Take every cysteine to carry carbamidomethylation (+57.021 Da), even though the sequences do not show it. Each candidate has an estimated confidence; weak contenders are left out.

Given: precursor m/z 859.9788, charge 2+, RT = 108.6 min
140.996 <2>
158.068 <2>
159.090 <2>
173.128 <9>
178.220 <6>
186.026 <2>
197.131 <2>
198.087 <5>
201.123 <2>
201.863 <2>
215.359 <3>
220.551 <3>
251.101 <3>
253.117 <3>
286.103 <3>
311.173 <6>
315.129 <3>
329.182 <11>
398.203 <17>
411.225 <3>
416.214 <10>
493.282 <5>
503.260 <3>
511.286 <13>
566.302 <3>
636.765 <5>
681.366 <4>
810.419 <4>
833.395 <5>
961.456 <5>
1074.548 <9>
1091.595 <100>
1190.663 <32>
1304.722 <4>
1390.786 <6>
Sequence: SIQSIVPALEIANAHR - 90%
Elemental formula: C75H127N23O23 | Calculated monoisotopic mass: 1717.9475 Da | Precursor mass error: -2.6 ppm | Intensity explained: 71% | Cleavages seen: 6 of 15 | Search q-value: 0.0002 | From protein: 60 kDa heat shock protein, mitochondrial (HSPD1, P10809) | Position in protein: 253-268 | Protein's organism: Homo sapiens
Annotation: y7 at 810.419 | y10 +PAL at 1091.595 | y11 +V at 1190.663 | y13 +SI at 1390.786 | b2 +SI at 201.123 | b3 +Q at 329.182 | b4 +S at 416.214 | b3-18 at 311.173 | b4-18 at 398.203 | b5-18 at 511.286 | a2 at 173.128 | internal-PALE at 411.225

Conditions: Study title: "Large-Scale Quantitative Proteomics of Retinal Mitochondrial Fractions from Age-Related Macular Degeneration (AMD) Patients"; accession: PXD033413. Sample: Homo sapiens. Experimental condition: material: retinal pigment epithelium, organelle-enriched fraction; clinical group: early AMD (Minnesota Grading System stage 2). Digestion protease: trypsin. Analysis was carried out on Orbitrap Fusion Lumos.